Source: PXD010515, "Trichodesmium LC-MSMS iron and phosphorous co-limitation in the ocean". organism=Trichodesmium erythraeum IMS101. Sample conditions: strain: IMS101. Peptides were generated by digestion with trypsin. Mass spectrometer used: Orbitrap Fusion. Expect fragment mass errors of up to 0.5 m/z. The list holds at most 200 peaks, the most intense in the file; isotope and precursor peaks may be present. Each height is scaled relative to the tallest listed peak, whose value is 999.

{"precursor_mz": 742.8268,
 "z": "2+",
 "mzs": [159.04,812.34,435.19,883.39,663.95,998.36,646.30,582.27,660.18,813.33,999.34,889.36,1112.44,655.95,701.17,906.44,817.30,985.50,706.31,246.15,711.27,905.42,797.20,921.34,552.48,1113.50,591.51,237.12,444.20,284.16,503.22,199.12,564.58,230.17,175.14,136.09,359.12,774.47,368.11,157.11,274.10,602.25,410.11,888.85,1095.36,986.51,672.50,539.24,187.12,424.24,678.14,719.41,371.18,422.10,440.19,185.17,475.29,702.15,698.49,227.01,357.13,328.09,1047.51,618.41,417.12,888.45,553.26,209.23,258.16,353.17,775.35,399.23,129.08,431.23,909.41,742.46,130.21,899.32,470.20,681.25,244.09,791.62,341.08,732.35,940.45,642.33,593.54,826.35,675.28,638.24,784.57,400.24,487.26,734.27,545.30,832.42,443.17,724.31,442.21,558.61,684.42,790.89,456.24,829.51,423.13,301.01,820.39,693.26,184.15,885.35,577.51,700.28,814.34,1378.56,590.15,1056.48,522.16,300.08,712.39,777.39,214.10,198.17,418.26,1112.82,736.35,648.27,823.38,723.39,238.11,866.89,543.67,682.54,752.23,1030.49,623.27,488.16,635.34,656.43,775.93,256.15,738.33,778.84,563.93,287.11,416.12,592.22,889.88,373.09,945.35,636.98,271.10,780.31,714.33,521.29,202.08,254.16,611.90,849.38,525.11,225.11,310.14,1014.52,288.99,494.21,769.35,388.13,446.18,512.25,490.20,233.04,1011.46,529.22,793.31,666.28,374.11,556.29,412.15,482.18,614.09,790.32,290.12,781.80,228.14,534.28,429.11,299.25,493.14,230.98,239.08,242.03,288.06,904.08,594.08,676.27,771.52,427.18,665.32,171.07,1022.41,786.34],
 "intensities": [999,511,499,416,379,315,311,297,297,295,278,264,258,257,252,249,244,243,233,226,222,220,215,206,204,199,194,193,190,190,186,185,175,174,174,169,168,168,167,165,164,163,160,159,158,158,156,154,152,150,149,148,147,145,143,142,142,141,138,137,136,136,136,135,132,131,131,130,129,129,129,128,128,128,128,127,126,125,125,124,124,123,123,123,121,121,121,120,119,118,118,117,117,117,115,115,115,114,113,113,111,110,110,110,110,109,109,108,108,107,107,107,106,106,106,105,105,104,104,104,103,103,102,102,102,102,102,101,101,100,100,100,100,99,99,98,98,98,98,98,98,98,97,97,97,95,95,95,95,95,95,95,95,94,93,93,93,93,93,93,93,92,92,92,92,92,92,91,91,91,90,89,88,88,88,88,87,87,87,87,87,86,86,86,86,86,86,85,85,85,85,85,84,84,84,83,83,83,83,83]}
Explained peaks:
435.19: y3
582.27: y4
711.27: y5
812.34: y6
883.39: y7
998.36: y8
1112.44: y9
187.12: b2
373.09: b3
487.26: b4
602.25: b5
129.08: y1-H2O
258.16: y2-NH3
470.20: b4-NH3
885.35: b8-H2O
693.26: y5-H2O or y11++
159.04: imm. W
712.39: y5 isotope
813.33: y6 isotope
Putative peptide: VSWNDATEFC(+57.02)QK (0.99)
Elemental formula: C64H93N17O22S; Precursor mass error: -0.8 ppm; Share of listed intensity explained: 18%; Bond coverage: 8 of 11; Organism: Trichodesmium erythraeum; Precursor neutral mass: 1483.639 Da